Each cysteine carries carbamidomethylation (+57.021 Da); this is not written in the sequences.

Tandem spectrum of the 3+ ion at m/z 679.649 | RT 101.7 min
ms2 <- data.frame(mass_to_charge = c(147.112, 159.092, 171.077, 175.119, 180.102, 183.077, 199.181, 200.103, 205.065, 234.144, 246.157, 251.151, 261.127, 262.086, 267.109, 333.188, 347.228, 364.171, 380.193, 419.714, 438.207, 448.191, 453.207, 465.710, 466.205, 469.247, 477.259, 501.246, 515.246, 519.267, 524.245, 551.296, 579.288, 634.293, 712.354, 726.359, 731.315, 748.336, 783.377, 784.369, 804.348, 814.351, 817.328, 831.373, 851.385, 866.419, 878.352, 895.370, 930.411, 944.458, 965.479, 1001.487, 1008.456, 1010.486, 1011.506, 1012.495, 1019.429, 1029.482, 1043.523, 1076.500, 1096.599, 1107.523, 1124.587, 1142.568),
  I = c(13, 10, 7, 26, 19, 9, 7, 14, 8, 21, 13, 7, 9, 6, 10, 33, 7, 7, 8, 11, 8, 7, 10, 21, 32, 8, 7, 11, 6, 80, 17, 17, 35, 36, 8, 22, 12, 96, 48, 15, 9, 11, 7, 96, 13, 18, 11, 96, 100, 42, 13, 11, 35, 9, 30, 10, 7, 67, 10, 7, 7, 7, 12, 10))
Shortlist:
1. AQEHIFGM[Oxidation]VLM[Oxidation]NDWSAR: very high, 99%
Calculated monoisotopic mass: 2035.9244 Da | Bonds covered: 14 of 16 | Residues the ladder does not order: A1-Q2, E3-H4
Peak identities:
y1 +R	175.119
y2 +A	246.157
y3 +S	333.188
y4 +W	519.267
y5 +D	634.293
y6 +N	748.336
y7 +M[Oxidation]	895.370
y7^2+	448.191
y8 +L	1008.456
y9 +V	1107.523
b2 +AQ	200.103
b4 +EH	466.205
b5 +I	579.288
b6 +F	726.359
b7 +G	783.377
b8 +M[Oxidation]	930.411
b8^2+	465.710
b9 +V	1029.482
b9^2+	515.246
b10 +L	1142.568
y6-17	731.315
y7-64	831.373
y7-17	878.352
y8-64	944.458
y9-64	1043.523
b2-17	183.077
b8-64	866.419
b9-64	965.479
a4	438.207
a5	551.296
a9	1001.487
internal GM[Oxidation]	205.065
internal HI	251.151
internal LM[Oxidation]	261.127
internal M[Oxidation]N	262.086
internal EH	267.109
internal EHI	380.193
immonium W	159.092

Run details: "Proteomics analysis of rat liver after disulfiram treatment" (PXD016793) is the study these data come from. Material from Rattus norvegicus was analysed. Sample conditions: strain: Sprague-Dawley; material: liver; treatment: disulfiram; dose: 100 mg/kg body weight; medium: standard diet; time: 12 weeks. Proteins were digested with trypsin. Instrument: Q Exactive; fragmentation: HCD.